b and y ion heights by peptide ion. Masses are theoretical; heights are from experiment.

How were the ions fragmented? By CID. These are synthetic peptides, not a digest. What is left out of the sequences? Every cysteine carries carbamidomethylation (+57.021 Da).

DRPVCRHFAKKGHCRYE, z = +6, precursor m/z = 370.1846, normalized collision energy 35
[136.57,0.13] <b2²⁺>,
[148.06,0.23] <y1>,
[185.10,0.02] <b3²⁺>,
[255.44,0.44] <y5³⁺>,
[272.14,0.33] <b2>,
[274.45,0.02] <y6³⁺>,
[307.82,0.19] <b7³⁺>,
[311.12,0.08] <y2>,
[314.13,0.33] <y4²⁺>,
[314.65,0.33] <b5²⁺>,
[317.15,0.15] <y7³⁺>,
[356.84,0.27] <b8³⁺>,
[359.85,0.31] <y8³⁺>,
[369.19,0.01] <b3>,
[382.66,1.00] <y5²⁺>,
[383.53,0.17] <y9³⁺>,
[392.70,0.03] <b6²⁺>,
[423.22,0.46] <b10³⁺>,
[432.55,0.86] <y10³⁺>,
[461.23,0.23] <b7²⁺>,
[467.22,0.06] <y3>,
[468.26,0.06] <b4>,
[478.23,0.10] <y11³⁺>,
[484.93,0.03] <b12³⁺>,
[530.27,0.04] <y12³⁺>,
[530.61,0.04] <b13³⁺>,
[534.76,0.04] <b8²⁺>,
[539.27,0.09] <y8²⁺>,
[570.28,0.12] <b9²⁺>,
[574.79,0.06] <y9²⁺>,
[583.61,0.15] <y13³⁺>,
[583.96,0.15] <b14³⁺>,
[616.64,0.05] <y14³⁺>,
[627.26,0.16] <y4>,
[628.29,0.07] <b5>,
[634.33,0.01] <b10²⁺>,
[635.99,0.01] <b15³⁺>,
[648.32,0.04] <y10²⁺>,
[648.99,0.02] <y15³⁺>,
[716.85,0.01] <y11²⁺>,
[764.31,0.01] <y5>,
[784.39,0.01] <b6>,
[821.34,0.01] <y6>,
[875.43,0.01] <b14²⁺>

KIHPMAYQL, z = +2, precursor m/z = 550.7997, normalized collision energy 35
[242.19,0.07] <b2>,
[260.16,0.03] <y2>,
[304.17,0.01] <b5²⁺>,
[339.69,0.01] <b6²⁺>,
[379.25,0.44] <b3>,
[421.22,0.04] <b7²⁺>,
[423.22,0.05] <y3>,
[476.30,0.13] <b4>,
[485.25,1.00] <b8²⁺>,
[486.75,0.03] <y8²⁺>,
[494.26,0.13] <y4>,
[607.34,0.05] <b5>,
[625.30,0.01] <y5>,
[678.38,0.10] <b6>,
[722.35,0.49] <y6>,
[841.44,0.12] <b7>,
[859.41,0.04] <y7>,
[969.50,0.03] <b8>,
[972.50,0.01] <y8>

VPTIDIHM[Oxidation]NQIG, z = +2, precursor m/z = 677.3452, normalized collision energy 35
[189.12,0.01] <y2>,
[197.13,0.01] <b2>,
[298.18,0.02] <b3>,
[317.18,0.01] <y3>,
[358.16,0.01] <y6²⁺>,
[388.72,0.01] <b7²⁺>,
[411.26,0.02] <b4>,
[431.22,0.01] <y4>,
[462.24,0.01] <b8²⁺>,
[472.22,0.01] <y8²⁺>,
[519.26,0.06] <b9²⁺>,
[526.29,0.09] <b5>,
[578.26,0.03] <y5>,
[579.28,0.02] <y10²⁺>,
[583.29,1.00] <b10²⁺>,
[627.81,0.25] <y11²⁺>,
[639.83,0.45] <b11²⁺>,
[715.32,0.09] <y6>,
[776.43,0.07] <b7>,
[828.40,0.08] <y7>,
[923.47,0.04] <b8>,
[943.43,0.10] <y8>,
[1037.51,0.03] <b9>,
[1056.51,0.03] <y9>,
[1157.56,0.07] <y10>,
[1165.57,0.08] <b10>,
[1254.61,0.01] <y11>

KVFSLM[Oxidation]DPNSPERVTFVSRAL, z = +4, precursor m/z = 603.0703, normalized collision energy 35
[180.12,0.01] <y3²⁺>,
[203.14,0.01] <y2>,
[228.17,0.03] <b2>,
[273.17,0.04] <y5²⁺>,
[288.18,0.01] <b5²⁺>,
[346.71,0.07] <y6²⁺>,
[350.21,0.01] <y9³⁺>,
[359.24,0.04] <y3>,
[361.70,0.10] <b6²⁺>,
[375.24,0.09] <b3>,
[393.23,0.03] <y10³⁺>,
[397.23,0.04] <y7²⁺>,
[419.21,0.06] <b7²⁺>,
[425.58,0.24] <y11³⁺>,
[446.27,0.23] <y4>,
[454.59,0.13] <y12³⁺>,
[462.27,0.04] <b4>,
[467.74,0.05] <b8²⁺>,
[506.59,0.05] <b13³⁺>,
[524.76,0.83] <b9²⁺>,
[524.82,0.83] <y9²⁺>,
[524.95,0.83] <y14³⁺>,
[539.61,0.07] <b14³⁺>,
[545.34,0.27] <y5>,
[563.30,0.11] <y15³⁺>,
[568.28,0.40] <b10²⁺>,
[573.29,0.34] <b15³⁺>,
[575.36,0.26] <b5>,
[589.34,0.16] <y10²⁺>,
[612.31,0.04] <y16³⁺>,
[616.80,0.09] <b11²⁺>,
[622.31,0.03] <b16³⁺>,
[637.86,1.00] <y11²⁺>,
[650.00,0.07] <y17³⁺>,
[655.34,0.07] <b17³⁺>,
[679.01,0.13] <y18³⁺>,
[681.32,0.43] <b12²⁺>,
[681.38,0.43] <y12²⁺>,
[684.35,0.03] <b18³⁺>,
[692.41,0.26] <y6>,
[722.39,0.16] <b6>,
[736.38,0.07] <b19³⁺>,
[738.40,0.20] <y13²⁺>,
[759.37,0.22] <b13²⁺>,
[761.06,0.34] <y20³⁺>,
[786.93,0.20] <y14²⁺>,
[793.46,0.06] <y7>,
[808.91,0.12] <b14²⁺>,
[837.42,0.55] <b7>,
[844.44,0.14] <y15²⁺>,
[859.43,0.12] <b15²⁺>,
[892.53,0.01] <y8>,
[917.96,0.01] <y16²⁺>,
[932.97,0.11] <b16²⁺>,
[934.47,0.06] <b8>,
[974.50,0.01] <y17²⁺>,
[1026.02,0.01] <b18²⁺>,
[1048.51,0.04] <b9>,
[1048.63,0.04] <y9>,
[1091.55,0.01] <y19²⁺>,
[1135.55,0.03] <b10>,
[1139.59,0.01] <b20²⁺>

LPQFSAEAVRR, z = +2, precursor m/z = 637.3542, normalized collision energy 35
[211.14,0.02] <b2>,
[331.22,0.03] <y2>,
[339.20,0.04] <b3>,
[351.21,0.01] <y6²⁺>,
[394.72,0.01] <y7²⁺>,
[430.29,0.04] <y3>,
[468.26,0.18] <y8²⁺>,
[486.27,0.06] <b4>,
[501.33,0.67] <y4>,
[532.29,0.36] <y9²⁺>,
[550.30,0.22] <b10²⁺>,
[573.30,0.11] <b5>,
[580.81,1.00] <y10²⁺>,
[630.37,0.10] <y5>,
[644.34,0.04] <b6>,
[701.41,0.06] <y6>,
[773.38,0.15] <b7>,
[788.44,0.11] <y7>,
[844.42,0.09] <b8>,
[935.51,0.14] <y8>,
[943.49,0.06] <b9>,
[1063.56,0.07] <y9>,
[1099.59,0.49] <b10>,
[1160.62,0.01] <y10>

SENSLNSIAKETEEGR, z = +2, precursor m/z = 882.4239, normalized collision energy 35
[331.12,0.05] <b3>,
[361.18,0.19] <y3>,
[418.16,0.06] <b4>,
[460.23,0.01] <y8²⁺>,
[490.23,0.08] <y4>,
[531.24,0.05] <b5>,
[560.29,0.08] <y10²⁺>,
[587.29,0.03] <b11²⁺>,
[591.27,0.41] <y5>,
[617.31,0.12] <y11²⁺>,
[645.28,0.09] <b6>,
[673.85,0.12] <y12²⁺>,
[702.34,0.12] <b13²⁺>,
[717.37,0.21] <y13²⁺>,
[720.32,0.52] <y6>,
[732.32,0.12] <b7>,
[774.39,0.75] <y14²⁺>,
[845.40,0.38] <b8>,
[848.41,0.49] <y7>,
[916.44,0.05] <b9>,
[919.45,1.00] <y8>,
[1032.53,0.28] <y9>,
[1044.53,0.01] <b10>,
[1119.56,0.38] <y10>,
[1173.57,0.13] <b11>,
[1233.61,0.53] <y11>,
[1274.62,0.04] <b12>,
[1346.69,0.07] <y12>,
[1403.66,0.17] <b13>,
[1433.72,0.05] <y13>,
[1532.71,0.12] <b14>,
[1547.77,0.03] <y14>,
[1589.73,0.08] <b15>

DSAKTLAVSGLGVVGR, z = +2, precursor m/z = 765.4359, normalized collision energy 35
[232.14,0.03] <y2>,
[274.10,0.01] <b3>,
[331.21,0.06] <y3>,
[402.20,0.08] <b4>,
[422.26,0.01] <y9²⁺>,
[430.28,0.05] <y4>,
[437.24,0.01] <b9²⁺>,
[457.77,0.01] <y10²⁺>,
[465.75,0.01] <b10²⁺>,
[487.30,0.22] <y5>,
[503.25,0.14] <b5>,
[514.32,0.02] <y11²⁺>,
[522.29,0.01] <b11²⁺>,
[550.80,0.01] <b12²⁺>,
[600.34,0.12] <b13²⁺>,
[600.38,0.12] <y6>,
[616.33,0.18] <b6>,
[628.89,0.24] <y13²⁺>,
[649.87,0.02] <b14²⁺>,
[657.40,0.51] <y7>,
[664.41,0.06] <y14²⁺>,
[678.38,0.01] <b15²⁺>,
[687.37,0.18] <b7>,
[707.92,0.44] <y15²⁺>,
[744.44,0.93] <y8>,
[786.44,0.20] <b8>,
[843.50,0.78] <y9>,
[873.47,0.15] <b9>,
[914.54,1.00] <y10>,
[930.49,0.04] <b10>,
[1027.63,0.68] <y11>,
[1043.57,0.10] <b11>,
[1100.59,0.04] <b12>,
[1128.67,0.84] <y12>,
[1199.66,0.06] <b13>,
[1256.77,0.02] <y13>,
[1298.73,0.06] <b14>,
[1327.81,0.01] <y14>,
[1355.75,0.03] <b15>,
[1414.84,0.01] <y15>

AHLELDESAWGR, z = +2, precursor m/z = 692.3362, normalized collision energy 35
[209.10,0.19] <b2>,
[232.14,0.05] <y2>,
[322.19,0.27] <b3>,
[340.17,0.01] <b6²⁺>,
[353.17,0.01] <y6²⁺>,
[418.22,0.11] <y3>,
[448.21,0.01] <b8²⁺>,
[451.23,0.19] <b4>,
[467.22,0.01] <y8²⁺>,
[483.73,0.03] <b9²⁺>,
[489.26,0.11] <y4>,
[531.75,0.02] <y9²⁺>,
[564.31,0.25] <b5>,
[576.29,0.22] <y5>,
[588.29,0.04] <y10²⁺>,
[605.28,0.03] <b11²⁺>,
[656.82,0.26] <y11²⁺>,
[679.34,0.21] <b6>,
[705.33,0.24] <y6>,
[808.38,0.14] <b7>,
[820.36,0.49] <y7>,
[895.42,0.07] <b8>,
[933.44,0.49] <y8>,
[966.45,0.08] <b9>,
[1062.49,0.70] <y9>,
[1152.53,0.12] <b10>,
[1175.57,1.00] <y10>,
[1209.55,0.05] <b11>

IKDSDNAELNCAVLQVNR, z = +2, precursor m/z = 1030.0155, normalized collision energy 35
[289.16,0.02] <y2>,
[357.21,0.05] <b3>,
[388.23,0.18] <y3>,
[444.25,0.01] <b4>,
[516.29,0.39] <y4>,
[537.28,0.01] <y9²⁺>,
[559.27,0.30] <b5>,
[629.37,1.00] <y5>,
[630.78,0.23] <b11²⁺>,
[658.34,0.01] <y11²⁺>,
[666.30,0.01] <b12²⁺>,
[673.32,0.07] <b6>,
[715.83,0.01] <b13²⁺>,
[728.44,0.44] <y6>,
[744.35,0.14] <b7>,
[750.88,0.01] <y13²⁺>,
[772.37,0.01] <b14²⁺>,
[799.48,0.35] <y7>,
[808.40,0.01] <y14²⁺>,
[836.40,0.01] <b15²⁺>,
[851.91,0.03] <y15²⁺>,
[873.39,0.28] <b8>,
[909.43,0.01] <y16²⁺>,
[942.96,0.05] <b17²⁺>,
[959.51,0.52] <y8>,
[973.47,0.27] <y17²⁺>,
[986.48,0.38] <b9>,
[1073.55,1.00] <y9>,
[1100.52,0.18] <b10>,
[1186.64,0.93] <y10>,
[1260.55,0.09] <b11>,
[1315.68,0.70] <y11>,
[1331.59,0.18] <b12>,
[1386.72,0.35] <y12>,
[1430.66,0.56] <b13>,
[1500.76,0.90] <y13>,
[1543.74,0.32] <b14>,
[1615.79,0.11] <y14>,
[1671.80,0.18] <b15>,
[1702.82,0.24] <y15>,
[1770.87,0.15] <b16>,
[1817.84,0.29] <y16>,
[1884.91,0.09] <b17>,
[1945.94,0.01] <y17>

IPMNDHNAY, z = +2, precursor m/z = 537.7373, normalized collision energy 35
[182.08,0.22] <y1>,
[211.14,0.03] <b2>,
[253.12,0.03] <y2>,
[310.13,0.01] <y5²⁺>,
[342.18,0.01] <b3>,
[367.15,0.02] <y6²⁺>,
[367.16,0.02] <y3>,
[411.68,0.31] <b7²⁺>,
[447.20,1.00] <b8²⁺>,
[456.23,0.03] <b4>,
[481.20,0.97] <y8²⁺>,
[504.22,0.05] <y4>,
[571.25,0.02] <b5>,
[619.25,0.01] <y5>,
[708.31,0.08] <b6>,
[733.29,0.05] <y6>,
[822.36,0.05] <b7>,
[864.33,0.12] <y7>,
[893.39,0.28] <b8>,
[961.38,0.13] <y8>

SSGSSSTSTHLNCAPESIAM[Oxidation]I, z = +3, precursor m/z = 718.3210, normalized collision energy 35
[279.14,0.17] <y2>,
[319.12,0.06] <b4>,
[350.17,0.23] <y3>,
[406.16,0.04] <b5>,
[460.19,0.02] <b10²⁺>,
[463.26,0.05] <y4>,
[493.19,0.04] <b6>,
[516.73,0.16] <b11²⁺>,
[550.29,0.10] <y5>,
[594.24,0.08] <b7>,
[653.77,0.26] <b13²⁺>,
[679.33,0.12] <y6>,
[681.27,0.09] <b8>,
[686.32,0.29] <y12²⁺>,
[689.29,0.61] <b14²⁺>,
[736.85,0.06] <y13²⁺>,
[776.39,0.50] <y7>,
[780.36,0.09] <y14²⁺>,
[782.32,0.01] <b9>,
[802.34,0.12] <b16²⁺>,
[830.89,0.12] <y15²⁺>,
[845.85,0.06] <b17²⁺>,
[847.42,0.10] <y8>,
[874.40,0.29] <y16²⁺>,
[917.92,0.38] <y17²⁺>,
[919.38,0.10] <b10>,
[937.91,0.75] <b19²⁺>,
[961.44,0.15] <y18²⁺>,
[989.95,1.00] <y19²⁺>,
[1007.45,0.05] <y9>,
[1011.43,0.85] <b20²⁺>,
[1032.46,0.02] <b11>,
[1121.50,0.02] <y10>,
[1146.50,0.01] <b12>,
[1234.58,0.01] <y11>,
[1306.53,0.01] <b13>,
[1377.57,0.07] <b14>

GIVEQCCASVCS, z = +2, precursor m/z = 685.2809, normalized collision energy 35
[266.08,0.76] <y2>,
[270.18,0.31] <b3>,
[365.15,0.13] <y3>,
[399.22,0.22] <b4>,
[452.18,0.33] <y4>,
[523.22,0.13] <y5>,
[527.28,0.39] <b5>,
[843.28,0.59] <y7>,
[847.34,0.13] <b7>,
[918.38,0.74] <b8>,
[971.34,0.37] <y8>,
[1005.41,0.31] <b9>,
[1100.38,0.75] <y9>,
[1104.48,1.00] <b10>,
[1199.45,0.01] <y10>,
[1264.51,0.01] <b11>

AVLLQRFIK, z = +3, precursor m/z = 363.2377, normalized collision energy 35
[147.11,0.01] <y1>,
[171.11,0.08] <b2>,
[204.14,0.01] <y3²⁺>,
[260.20,0.01] <y2>,
[282.19,0.01] <y4²⁺>,
[284.20,0.01] <b3>,
[341.22,0.01] <b6²⁺>,
[346.22,0.02] <y5²⁺>,
[397.28,0.01] <b4>,
[402.76,0.06] <y6²⁺>,
[407.27,0.01] <y3>,
[414.76,0.01] <b7²⁺>,
[459.30,1.00] <y7²⁺>,
[471.30,0.01] <b8²⁺>,
[508.83,0.03] <y8²⁺>,
[525.34,0.01] <b5>,
[563.37,0.01] <y4>,
[681.44,0.01] <b6>,
[691.42,0.01] <y5>,
[828.51,0.01] <b7>

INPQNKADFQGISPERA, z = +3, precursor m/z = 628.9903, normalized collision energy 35
[188.10,0.01] <y3²⁺>,
[228.13,0.05] <b2>,
[236.63,0.01] <y4²⁺>,
[246.16,0.01] <y2>,
[280.15,0.01] <y5²⁺>,
[325.19,0.01] <b3>,
[336.69,0.01] <y6²⁺>,
[348.20,0.01] <b6²⁺>,
[365.20,0.01] <y7²⁺>,
[375.20,0.01] <y3>,
[383.71,0.01] <b7²⁺>,
[429.23,0.01] <y8²⁺>,
[441.23,0.01] <b8²⁺>,
[453.25,0.01] <b4>,
[472.25,0.09] <y4>,
[502.76,0.01] <y9²⁺>,
[514.76,0.01] <b9²⁺>,
[559.28,0.17] <y5>,
[560.28,0.06] <y10²⁺>,
[567.29,0.01] <b5>,
[578.79,0.10] <b10²⁺>,
[595.79,0.01] <y11²⁺>,
[607.30,0.04] <b11²⁺>,
[659.84,0.01] <y12²⁺>,
[663.84,0.11] <b12²⁺>,
[672.37,0.04] <y6>,
[695.38,0.01] <b6>,
[707.36,0.07] <b13²⁺>,
[716.86,0.02] <y13²⁺>,
[729.39,0.13] <y7>,
[755.89,0.01] <b14²⁺>,
[766.42,0.01] <b7>,
[780.89,0.01] <y14²⁺>,
[829.42,1.00] <y15²⁺>,
[857.45,0.01] <y8>,
[881.45,0.02] <b8>,
[886.44,0.02] <y16²⁺>,
[898.46,0.01] <b16²⁺>,
[1004.52,0.01] <y9>,
[1028.52,0.01] <b9>,
[1119.54,0.01] <y10>,
[1156.57,0.01] <b10>,
[1190.58,0.01] <y11>,
[1213.60,0.01] <b11>,
[1318.68,0.01] <y12>,
[1326.68,0.01] <b12>,
[1413.71,0.01] <b13>